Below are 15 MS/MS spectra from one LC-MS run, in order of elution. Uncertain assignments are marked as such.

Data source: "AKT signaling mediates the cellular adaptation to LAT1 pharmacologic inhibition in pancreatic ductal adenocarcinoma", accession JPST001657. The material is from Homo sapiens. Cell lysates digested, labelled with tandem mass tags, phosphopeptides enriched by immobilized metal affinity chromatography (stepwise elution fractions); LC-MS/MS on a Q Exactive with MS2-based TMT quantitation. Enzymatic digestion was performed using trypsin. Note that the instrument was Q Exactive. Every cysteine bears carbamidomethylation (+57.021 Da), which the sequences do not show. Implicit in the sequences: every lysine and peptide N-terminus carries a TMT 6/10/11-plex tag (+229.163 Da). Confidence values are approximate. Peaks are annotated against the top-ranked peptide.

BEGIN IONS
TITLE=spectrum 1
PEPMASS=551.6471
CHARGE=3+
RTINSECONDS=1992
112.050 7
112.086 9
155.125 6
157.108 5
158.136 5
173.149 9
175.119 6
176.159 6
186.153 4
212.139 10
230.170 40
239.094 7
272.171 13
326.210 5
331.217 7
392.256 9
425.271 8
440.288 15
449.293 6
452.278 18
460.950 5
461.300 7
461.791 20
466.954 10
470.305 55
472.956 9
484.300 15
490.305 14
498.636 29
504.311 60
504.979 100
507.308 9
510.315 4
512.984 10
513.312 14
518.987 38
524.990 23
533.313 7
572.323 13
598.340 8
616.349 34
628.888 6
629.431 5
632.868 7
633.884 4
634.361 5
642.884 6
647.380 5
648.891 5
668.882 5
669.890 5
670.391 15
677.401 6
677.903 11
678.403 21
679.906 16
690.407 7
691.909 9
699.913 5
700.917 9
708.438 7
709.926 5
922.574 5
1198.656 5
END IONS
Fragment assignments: 112.086 = immonium R-NH3 | 157.108 = y1-H2O | 175.119 = y1 | 230.170 = cleaved tag | 272.171 = y2 | 331.217 = b1 | 461.791 = y6-NH3^2 | 470.305 = y6^2 | 518.987 = p-H3PO4^3 | 533.313 = b3 | 616.349 = b4-H3PO4 | 629.431 = y3 | 922.574 = y6-NH3
Top candidate: TTTT[+79.9663]PGRKPR [very likely]
Mods: phosphorylation on T4 | Taxon: Homo sapiens

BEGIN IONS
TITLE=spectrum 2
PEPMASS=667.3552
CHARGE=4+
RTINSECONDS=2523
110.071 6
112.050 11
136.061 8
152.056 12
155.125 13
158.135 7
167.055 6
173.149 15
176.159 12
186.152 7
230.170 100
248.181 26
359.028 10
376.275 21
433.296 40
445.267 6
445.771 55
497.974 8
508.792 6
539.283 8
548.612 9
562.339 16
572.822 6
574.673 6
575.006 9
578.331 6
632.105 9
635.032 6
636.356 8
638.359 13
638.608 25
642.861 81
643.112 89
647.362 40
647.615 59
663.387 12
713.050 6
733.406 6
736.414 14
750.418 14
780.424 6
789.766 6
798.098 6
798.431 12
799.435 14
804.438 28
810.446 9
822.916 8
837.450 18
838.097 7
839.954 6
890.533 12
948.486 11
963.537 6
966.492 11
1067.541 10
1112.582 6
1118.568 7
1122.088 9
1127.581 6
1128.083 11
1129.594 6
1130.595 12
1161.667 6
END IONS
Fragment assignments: 230.170 = cleaved tag | 376.275 = y1 | 433.296 = y2 | 445.771 = b4^2 | 508.792 = b6-H3PO4^2 | 562.339 = y3 | 572.822 = b7-H3PO4^2 | 642.861 = p-H3PO4^4 | 643.112 = p-H3PO4^4 iso1 | 663.387 = y4 | 750.418 = y5 | 837.450 = y6 | 839.954 = y12-H3PO4^2 | 890.533 = b4 | 948.486 = y7-H2O | 966.492 = y7 | 1067.541 = y8
Top candidate: SKTDGS[+79.9663]QKTESSTEGK [near certain]
Mods: phosphorylation on S6 | Taxon: Homo sapiens

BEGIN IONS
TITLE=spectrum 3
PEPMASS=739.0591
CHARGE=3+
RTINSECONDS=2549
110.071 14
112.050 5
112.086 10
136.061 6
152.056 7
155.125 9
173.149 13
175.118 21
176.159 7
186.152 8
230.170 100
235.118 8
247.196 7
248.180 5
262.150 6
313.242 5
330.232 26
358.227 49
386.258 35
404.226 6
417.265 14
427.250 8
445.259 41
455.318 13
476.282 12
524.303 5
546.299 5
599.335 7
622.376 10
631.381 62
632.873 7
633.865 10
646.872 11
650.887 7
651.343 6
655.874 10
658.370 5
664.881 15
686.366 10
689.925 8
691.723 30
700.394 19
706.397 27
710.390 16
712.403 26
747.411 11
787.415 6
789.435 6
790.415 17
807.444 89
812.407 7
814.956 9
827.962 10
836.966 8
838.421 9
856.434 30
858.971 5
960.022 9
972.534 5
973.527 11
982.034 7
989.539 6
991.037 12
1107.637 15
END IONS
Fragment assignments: 110.071 = immonium H | 112.086 = immonium R-NH3 | 175.118 = y1 | 230.170 = cleaved tag | 235.118 = PH internal | 262.150 = y2 | 330.232 = a1 | 358.227 = b1 | 404.226 = y7^2 | 417.265 = a2 | 427.250 = b2-H2O | 445.259 = b2 | 455.318 = PK internal | 476.282 = y4 | 524.303 = b3-H2O | 546.299 = PPHTL internal | 599.335 = b4 | 622.376 = y9-H2O^2 | 631.381 = y9^2 | 655.874 = b9-H3PO4^2 | 658.370 = a5 | 686.366 = b5 | 706.397 = p-H3PO4^3 | 710.390 = y6 | 787.415 = b6 | 789.435 = y7-H2O | 790.415 = y7-NH3 | 807.444 = y7 | 836.966 = y14-H3PO4^2 | 856.434 = b7-H3PO4
Top candidate: QSPGSTS[+79.9663]PKPPHTLSR [very likely]
Mods: phosphorylation on S7 | Taxon: Homo sapiens

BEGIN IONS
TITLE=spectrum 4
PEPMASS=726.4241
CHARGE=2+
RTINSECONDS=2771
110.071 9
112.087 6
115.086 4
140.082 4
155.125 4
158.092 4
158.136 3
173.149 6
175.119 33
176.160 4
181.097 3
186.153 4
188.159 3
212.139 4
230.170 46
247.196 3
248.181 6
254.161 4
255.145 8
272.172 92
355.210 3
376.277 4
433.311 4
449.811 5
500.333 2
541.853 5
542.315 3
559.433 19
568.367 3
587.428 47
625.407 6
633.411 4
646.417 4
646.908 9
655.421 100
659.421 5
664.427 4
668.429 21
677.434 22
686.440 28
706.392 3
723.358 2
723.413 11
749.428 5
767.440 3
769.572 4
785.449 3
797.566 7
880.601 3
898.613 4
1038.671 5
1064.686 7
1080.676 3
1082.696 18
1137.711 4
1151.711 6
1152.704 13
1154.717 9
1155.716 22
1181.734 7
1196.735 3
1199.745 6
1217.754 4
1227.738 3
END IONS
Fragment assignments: 112.087 = immonium R-NH3 | 158.092 = y1-NH3 | 175.119 = y1 | 230.170 = cleaved tag | 254.161 = y2-H2O | 255.145 = y2-NH3 | 272.172 = y2 | 355.210 = y3-H3PO4 | 449.811 = b4^2 | 500.333 = b5^2 | 541.853 = b6-H3PO4^2 | 559.433 = a1 | 587.428 = b1 | 677.434 = p-H3PO4^2 | 767.440 = y7-H3PO4 | 769.572 = a3 | 797.566 = b3 | 880.601 = b4-H2O | 898.613 = b4 | 1082.696 = b6-H3PO4
Top candidate: KPLTTT[+79.9663]PR [near certain]
Mods: phosphorylation on T6 | Taxon: Homo sapiens

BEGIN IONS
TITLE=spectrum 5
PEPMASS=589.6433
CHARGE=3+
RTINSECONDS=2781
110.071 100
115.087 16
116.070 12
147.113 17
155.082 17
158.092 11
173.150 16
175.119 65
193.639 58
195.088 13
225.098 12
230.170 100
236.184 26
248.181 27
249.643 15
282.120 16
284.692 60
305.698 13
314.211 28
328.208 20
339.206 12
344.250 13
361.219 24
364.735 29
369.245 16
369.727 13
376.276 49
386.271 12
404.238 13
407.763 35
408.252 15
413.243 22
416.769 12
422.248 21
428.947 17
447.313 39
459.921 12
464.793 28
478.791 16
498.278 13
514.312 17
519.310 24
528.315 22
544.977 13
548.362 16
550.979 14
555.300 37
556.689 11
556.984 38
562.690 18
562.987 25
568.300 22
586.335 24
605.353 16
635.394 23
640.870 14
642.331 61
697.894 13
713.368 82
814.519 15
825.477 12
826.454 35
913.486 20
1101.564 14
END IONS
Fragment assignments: 110.071 = immonium H | 158.092 = y1-NH3 | 175.119 = y1 | 193.639 = b1^2 | 195.088 = GH internal | 225.098 = HS internal | 230.170 = cleaved tag | 249.643 = y4^2 | 282.120 = SGH internal | 284.692 = b3-H3PO4^2 | 328.208 = b4-H3PO4^2 | 361.219 = y3 | 386.271 = b1 | 422.248 = b6-H3PO4^2 | 478.791 = b7-H3PO4^2 | 498.278 = y4 | 514.312 = b8-H3PO4^2 | 555.300 = y5 | 556.984 = p-H3PO4^3 | 586.335 = b10-H3PO4^2 | 642.331 = y6 | 713.368 = y7 | 826.454 = y8 | 913.486 = y9 | 1101.564 = y11
Top candidate: RLS[+79.9663]STSLASGHSVR [near certain]
Mods: phosphorylation on S3 | Taxon: Homo sapiens

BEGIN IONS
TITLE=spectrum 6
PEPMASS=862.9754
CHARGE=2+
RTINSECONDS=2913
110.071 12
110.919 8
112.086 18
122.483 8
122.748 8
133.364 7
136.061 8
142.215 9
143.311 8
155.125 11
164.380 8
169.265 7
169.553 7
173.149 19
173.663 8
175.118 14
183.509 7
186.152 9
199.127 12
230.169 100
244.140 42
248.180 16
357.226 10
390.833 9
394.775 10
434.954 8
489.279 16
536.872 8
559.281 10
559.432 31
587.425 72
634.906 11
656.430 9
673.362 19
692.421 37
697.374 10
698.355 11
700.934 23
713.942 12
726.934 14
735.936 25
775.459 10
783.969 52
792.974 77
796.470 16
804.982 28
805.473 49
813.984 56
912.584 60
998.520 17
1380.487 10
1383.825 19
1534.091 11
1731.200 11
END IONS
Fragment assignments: 112.086 = immonium R-NH3 | 175.118 = y1 | 230.169 = cleaved tag | 244.140 = y2-H3PO4 | 559.432 = a1 | 587.425 = b1 | 634.906 = b7^2 | 692.421 = b8^2 | 726.934 = b9-H3PO4^2 | 813.984 = p-H3PO4^2 | 912.584 = b4 | 1383.825 = b8
Top candidate: KPIDSLRDS[+79.9663]R [near certain]
Mods: phosphorylation on S9 | Taxon: Homo sapiens

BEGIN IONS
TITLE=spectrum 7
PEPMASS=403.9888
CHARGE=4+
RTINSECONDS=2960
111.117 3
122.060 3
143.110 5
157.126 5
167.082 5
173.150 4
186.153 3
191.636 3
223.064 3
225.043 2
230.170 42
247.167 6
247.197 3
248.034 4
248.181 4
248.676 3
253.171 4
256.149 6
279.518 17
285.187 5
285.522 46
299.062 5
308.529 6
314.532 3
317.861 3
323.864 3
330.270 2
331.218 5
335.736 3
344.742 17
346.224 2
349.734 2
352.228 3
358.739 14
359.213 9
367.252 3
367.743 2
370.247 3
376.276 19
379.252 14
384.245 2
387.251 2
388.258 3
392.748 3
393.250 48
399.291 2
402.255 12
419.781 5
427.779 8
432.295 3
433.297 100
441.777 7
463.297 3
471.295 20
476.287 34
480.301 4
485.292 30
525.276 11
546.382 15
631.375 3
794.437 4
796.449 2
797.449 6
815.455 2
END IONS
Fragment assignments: 230.170 = cleaved tag | 331.218 = a1 | 349.734 = b2-H2O^2 | 358.739 = b2^2 | 359.213 = b1 | 376.276 = y1 | 393.250 = b3-H3PO4^2 | 433.297 = y2 | 441.777 = b4-H3PO4^2 | 485.292 = b5-H3PO4^2 | 525.276 = b5-H2O^2 | 546.382 = y3
Top candidate: EKS[+79.9663]PSLGK [very likely]
Mods: phosphorylation on S3 | Taxon: Homo sapiens

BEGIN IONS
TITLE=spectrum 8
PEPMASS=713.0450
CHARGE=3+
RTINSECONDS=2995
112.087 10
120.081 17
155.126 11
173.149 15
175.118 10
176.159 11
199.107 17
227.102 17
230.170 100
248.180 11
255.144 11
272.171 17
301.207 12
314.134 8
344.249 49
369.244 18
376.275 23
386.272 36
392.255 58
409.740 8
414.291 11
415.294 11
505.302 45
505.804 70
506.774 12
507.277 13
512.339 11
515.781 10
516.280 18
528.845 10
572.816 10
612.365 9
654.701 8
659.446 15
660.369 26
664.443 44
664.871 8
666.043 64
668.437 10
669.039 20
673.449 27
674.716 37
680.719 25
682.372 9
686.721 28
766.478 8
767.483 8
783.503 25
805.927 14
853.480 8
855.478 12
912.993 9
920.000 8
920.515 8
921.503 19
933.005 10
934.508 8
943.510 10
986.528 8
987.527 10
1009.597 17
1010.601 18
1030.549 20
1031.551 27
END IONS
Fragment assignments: 112.087 = immonium R-NH3 | 120.081 = immonium F | 175.118 = y1 | 230.170 = cleaved tag | 255.144 = y2-NH3 | 272.171 = y2 | 314.134 = PES internal | 386.272 = b1 | 392.255 = y5^2 | 505.302 = y7^2 | 512.339 = GPK internal | 515.781 = b7-H3PO4^2 | 612.365 = b3 | 682.372 = b4-NH3 | 766.478 = y5-NH3 | 783.503 = y5 | 1009.597 = y7 | 1010.601 = y7 iso1 | 1030.549 = b7-H3PO4
Top candidate: RPESFTT[+79.9663]PEGPKPR [likely]; RPESFT[+79.9663]TPEGPKPR [long shot]; RPES[+79.9663]FTTPEGPKPR [long shot]
Localization is not certain.
Taxon: Homo sapiens

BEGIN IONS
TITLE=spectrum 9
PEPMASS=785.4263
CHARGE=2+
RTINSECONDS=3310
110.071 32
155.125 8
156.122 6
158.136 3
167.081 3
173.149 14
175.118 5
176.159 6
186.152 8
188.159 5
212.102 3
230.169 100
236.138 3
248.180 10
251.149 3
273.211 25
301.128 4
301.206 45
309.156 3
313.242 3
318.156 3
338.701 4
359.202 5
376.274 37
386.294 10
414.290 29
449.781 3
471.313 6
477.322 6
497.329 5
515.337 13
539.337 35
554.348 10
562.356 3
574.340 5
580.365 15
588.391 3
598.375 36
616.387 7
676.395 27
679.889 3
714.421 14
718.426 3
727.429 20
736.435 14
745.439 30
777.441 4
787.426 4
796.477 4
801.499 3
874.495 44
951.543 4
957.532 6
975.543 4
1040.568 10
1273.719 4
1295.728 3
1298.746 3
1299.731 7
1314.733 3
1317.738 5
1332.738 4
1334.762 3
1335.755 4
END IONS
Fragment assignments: 110.071 = immonium H | 230.169 = cleaved tag | 273.211 = a1 | 301.128 = HY internal | 301.206 = b1 | 376.274 = y1 | 386.294 = a2 | 414.290 = b2 | 497.329 = b3-H2O | 515.337 = b3 | 539.337 = y2 | 598.375 = b4-H3PO4 | 676.395 = y3 | 736.435 = p-H3PO4^2 | 777.441 = y4 | 796.477 = b6-H3PO4 | 874.495 = y5 | 957.532 = y6-H3PO4
Top candidate: ALTT[+79.9663]PTHYK [very likely]
Mods: phosphorylation on T4 | Taxon: Homo sapiens

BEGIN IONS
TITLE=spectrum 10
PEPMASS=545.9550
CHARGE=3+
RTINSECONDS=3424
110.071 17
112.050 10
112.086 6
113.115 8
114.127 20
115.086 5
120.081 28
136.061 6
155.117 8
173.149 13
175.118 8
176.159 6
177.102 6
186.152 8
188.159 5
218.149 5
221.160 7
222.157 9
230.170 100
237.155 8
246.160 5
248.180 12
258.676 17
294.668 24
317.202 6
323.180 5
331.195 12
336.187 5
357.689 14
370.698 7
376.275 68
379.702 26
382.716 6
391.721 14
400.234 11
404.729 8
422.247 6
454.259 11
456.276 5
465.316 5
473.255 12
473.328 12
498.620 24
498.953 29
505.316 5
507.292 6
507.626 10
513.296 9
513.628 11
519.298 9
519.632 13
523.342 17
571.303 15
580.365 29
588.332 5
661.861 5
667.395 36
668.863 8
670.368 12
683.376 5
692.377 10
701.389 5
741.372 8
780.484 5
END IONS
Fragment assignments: 112.086 = immonium R-NH3 | 120.081 = immonium F | 230.170 = cleaved tag | 237.155 = b2^2 | 294.668 = b3^2 | 317.202 = b1 | 336.187 = b4-H3PO4^2 | 376.275 = y1 | 379.702 = b5-H3PO4^2 | 456.276 = b2-NH3 | 513.296 = p-H3PO4^3 | 513.628 = p-H3PO4^3 iso1 | 523.342 = y2 | 571.303 = b3-NH3 | 580.365 = y3 | 588.332 = b3 | 667.395 = y4 | 780.484 = y5
Top candidate: SRDT[+79.9663]SLSGFK [very likely]; SRDTS[+79.9663]LSGFK [long shot]
Localization is not certain.
Mods: phosphorylation on T4 | Taxon: Homo sapiens

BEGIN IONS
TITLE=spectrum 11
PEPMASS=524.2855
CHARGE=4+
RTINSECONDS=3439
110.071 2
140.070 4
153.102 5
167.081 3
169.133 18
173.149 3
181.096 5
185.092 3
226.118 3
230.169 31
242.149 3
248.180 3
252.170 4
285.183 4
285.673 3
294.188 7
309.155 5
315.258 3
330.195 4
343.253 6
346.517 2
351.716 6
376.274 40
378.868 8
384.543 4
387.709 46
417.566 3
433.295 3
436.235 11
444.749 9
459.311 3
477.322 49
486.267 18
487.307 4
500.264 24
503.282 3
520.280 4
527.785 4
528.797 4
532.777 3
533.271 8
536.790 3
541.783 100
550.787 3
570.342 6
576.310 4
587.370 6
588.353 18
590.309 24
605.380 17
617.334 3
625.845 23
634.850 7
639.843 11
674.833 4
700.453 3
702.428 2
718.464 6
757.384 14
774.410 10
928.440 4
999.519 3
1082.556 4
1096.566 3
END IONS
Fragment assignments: 226.118 = PQ internal | 230.169 = cleaved tag | 242.149 = LQ internal | 294.188 = y3-H2O^2 | 315.258 = a1 | 330.195 = b3^2 | 343.253 = b1 | 376.274 = y1 | 387.709 = b4^2 | 436.235 = b5^2 | 459.311 = y2-H2O | 477.322 = y2 | 500.264 = b6^2 | 503.282 = b2 | 541.783 = b7-H3PO4^2 | 587.370 = y3-H2O | 588.353 = y3-NH3 | 590.309 = b8-H3PO4^2 | 605.380 = y3 | 639.843 = b9-H3PO4^2 | 700.453 = y4-H2O | 718.464 = y4 | 757.384 = b4-NH3 | 774.410 = b4 | 999.519 = b6 | 1082.556 = b7-H3PO4
Top candidate: ICRDPQT[+79.9663]PVLQTK [near certain]
Mods: phosphorylation on T7 | Taxon: Homo sapiens

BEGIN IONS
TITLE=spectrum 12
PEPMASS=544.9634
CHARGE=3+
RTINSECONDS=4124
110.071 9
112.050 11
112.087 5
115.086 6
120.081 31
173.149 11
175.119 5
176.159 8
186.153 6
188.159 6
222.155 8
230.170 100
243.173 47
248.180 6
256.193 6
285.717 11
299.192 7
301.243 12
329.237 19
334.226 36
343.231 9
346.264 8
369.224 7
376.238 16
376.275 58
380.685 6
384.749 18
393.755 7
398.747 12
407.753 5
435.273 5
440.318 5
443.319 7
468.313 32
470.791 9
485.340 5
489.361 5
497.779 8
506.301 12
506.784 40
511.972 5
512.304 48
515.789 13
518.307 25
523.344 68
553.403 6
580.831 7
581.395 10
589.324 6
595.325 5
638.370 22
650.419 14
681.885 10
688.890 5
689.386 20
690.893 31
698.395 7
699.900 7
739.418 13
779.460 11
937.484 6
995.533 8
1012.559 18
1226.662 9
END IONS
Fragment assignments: 112.087 = immonium R-NH3 | 120.081 = immonium F | 230.170 = cleaved tag | 243.173 = b2^2 | 301.243 = a1 | 329.237 = b1 | 334.226 = b4-H3PO4^2 | 376.275 = y1 | 398.747 = b5-H3PO4^2 | 468.313 = b2-NH3 | 485.340 = b2 | 506.784 = b7-H3PO4^2 | 512.304 = p-H3PO4^3 | 523.344 = y2 | 581.395 = b3-NH3 | 638.370 = y3 | 739.418 = y4 | 937.484 = y6-H3PO4 | 1012.559 = b7-H3PO4
Top candidate: VRLS[+79.9663]ETDFK [near certain]
Mods: phosphorylation on S4 | Taxon: Homo sapiens

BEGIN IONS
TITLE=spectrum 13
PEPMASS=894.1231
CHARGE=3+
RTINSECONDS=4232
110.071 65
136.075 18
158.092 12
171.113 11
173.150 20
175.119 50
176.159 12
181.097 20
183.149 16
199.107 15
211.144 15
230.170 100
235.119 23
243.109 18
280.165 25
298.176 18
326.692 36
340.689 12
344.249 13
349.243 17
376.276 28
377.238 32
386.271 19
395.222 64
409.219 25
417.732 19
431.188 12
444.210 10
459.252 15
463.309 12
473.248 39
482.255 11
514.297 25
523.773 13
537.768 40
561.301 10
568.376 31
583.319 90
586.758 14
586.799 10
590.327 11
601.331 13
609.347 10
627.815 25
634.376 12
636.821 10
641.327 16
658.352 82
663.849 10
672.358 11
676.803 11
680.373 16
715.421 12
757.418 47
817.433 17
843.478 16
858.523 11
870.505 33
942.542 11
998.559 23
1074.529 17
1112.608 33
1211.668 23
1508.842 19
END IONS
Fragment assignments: 110.071 = immonium H | 158.092 = y1-NH3 | 171.113 = PT-CO internal | 175.119 = y1 | 181.097 = y3^2 | 183.149 = PL-CO internal | 199.107 = PT internal | 211.144 = PL internal | 230.170 = cleaved tag | 235.119 = PH internal | 243.109 = NQ internal | 280.165 = PTV-H2O internal | 298.176 = PTV internal | 340.689 = b4-H3PO4^2 | 349.243 = a1 | 377.238 = b1 | 409.219 = b5-H3PO4^2 | 431.188 = y4-NH3 | 473.248 = b6-H3PO4^2 | 514.297 = b2 | 537.768 = b7-H3PO4^2 | 561.301 = y5 | 583.319 = b3-H3PO4 | 586.758 = b7^2 | 636.821 = b9-H3PO4^2 | 641.327 = y6-NH3 | 658.352 = y6 | 676.803 = b9-H2O^2 | 680.373 = b4-H3PO4 | 757.418 = y7 | 817.433 = b5-H3PO4 | 870.505 = y8 | 998.559 = y9 | 1074.529 = b7-H3PO4 | 1112.608 = y10 | 1211.668 = y11 | 1508.842 = y14
Top candidate: FHS[+79.9663]PHQEPTVVNQIVPLSGER [near certain]
Mods: phosphorylation on S3 | Taxon: Homo sapiens

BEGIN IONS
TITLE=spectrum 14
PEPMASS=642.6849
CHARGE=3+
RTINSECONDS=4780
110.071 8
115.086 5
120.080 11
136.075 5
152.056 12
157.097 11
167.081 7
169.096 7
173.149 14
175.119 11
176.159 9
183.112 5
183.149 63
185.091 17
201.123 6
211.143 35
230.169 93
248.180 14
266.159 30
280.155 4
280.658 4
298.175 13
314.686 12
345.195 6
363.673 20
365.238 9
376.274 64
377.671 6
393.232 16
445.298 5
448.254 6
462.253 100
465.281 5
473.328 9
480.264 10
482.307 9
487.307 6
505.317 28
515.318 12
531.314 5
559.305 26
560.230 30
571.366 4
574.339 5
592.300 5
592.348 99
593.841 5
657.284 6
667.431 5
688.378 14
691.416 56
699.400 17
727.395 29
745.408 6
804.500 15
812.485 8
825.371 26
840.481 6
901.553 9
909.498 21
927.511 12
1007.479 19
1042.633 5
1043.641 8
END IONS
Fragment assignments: 136.075 = immonium Y | 157.097 = SP-CO internal | 167.081 = SP-H2O internal | 169.096 = PA internal | 183.112 = IS-H2O internal | 183.149 = PL-CO internal | 185.091 = SP internal | 201.123 = IS internal | 211.143 = PL internal | 230.169 = cleaved tag | 298.175 = ISP internal | 365.238 = a1 | 376.274 = y1 | 393.232 = b1 | 462.253 = b2-H3PO4 | 487.307 = y2-H2O | 505.317 = y2 | 559.305 = b3-H3PO4 | 560.230 = b2 | 574.339 = y3-H2O | 592.348 = y3 | 657.284 = b3 | 691.416 = y4 | 727.395 = b5-H3PO4 | 804.500 = y5 | 825.371 = b5 | 840.481 = b6-H3PO4 | 901.553 = y6 | 927.511 = b7-H3PO4 | 1007.479 = b7-H2O
Top candidate: YS[+79.9663]PPAISPLVSEK [near certain]
Mods: phosphorylation on S2 | Taxon: Homo sapiens

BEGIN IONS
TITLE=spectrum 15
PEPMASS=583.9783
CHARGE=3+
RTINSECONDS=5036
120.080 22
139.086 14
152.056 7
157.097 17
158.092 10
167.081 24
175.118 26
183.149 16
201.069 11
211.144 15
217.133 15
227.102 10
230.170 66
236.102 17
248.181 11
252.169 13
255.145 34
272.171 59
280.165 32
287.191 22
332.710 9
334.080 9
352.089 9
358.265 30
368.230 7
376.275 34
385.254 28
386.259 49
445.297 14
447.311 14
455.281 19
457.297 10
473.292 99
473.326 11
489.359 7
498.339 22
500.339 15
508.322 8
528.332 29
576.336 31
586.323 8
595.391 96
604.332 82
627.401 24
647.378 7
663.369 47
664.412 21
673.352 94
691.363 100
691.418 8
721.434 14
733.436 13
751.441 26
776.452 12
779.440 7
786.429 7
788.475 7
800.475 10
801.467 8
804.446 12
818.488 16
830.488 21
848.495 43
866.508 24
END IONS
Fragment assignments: 158.092 = y1-NH3 | 175.118 = y1 | 183.149 = LP-CO internal | 211.144 = LP internal | 230.170 = cleaved tag | 255.145 = y2-NH3 | 272.171 = y2 | 287.191 = b1 | 332.710 = y6-H3PO4^2 | 334.080 = PSS[+79.9663]-H2O internal | 352.089 = PSS[+79.9663] internal | 358.265 = a2 | 368.230 = y3-NH3 | 385.254 = y3 | 386.259 = b2 | 445.297 = a3 | 455.281 = b3-H2O | 473.292 = b3 | 498.339 = y4 | 576.336 = a4 | 586.323 = b4-H2O | 595.391 = y5 | 604.332 = b4 | 663.369 = a5 | 664.412 = y6-H3PO4 | 673.352 = b5-H2O | 691.363 = b5 | 751.441 = y7-H3PO4 | 776.452 = a6 | 786.429 = b6-H2O | 804.446 = b6 | 848.495 = y8-H3PO4
Top candidate: GVSMSLPSS[+79.9663]PLLPR [near certain]
Mods: phosphorylation on S9 | Taxon: Homo sapiens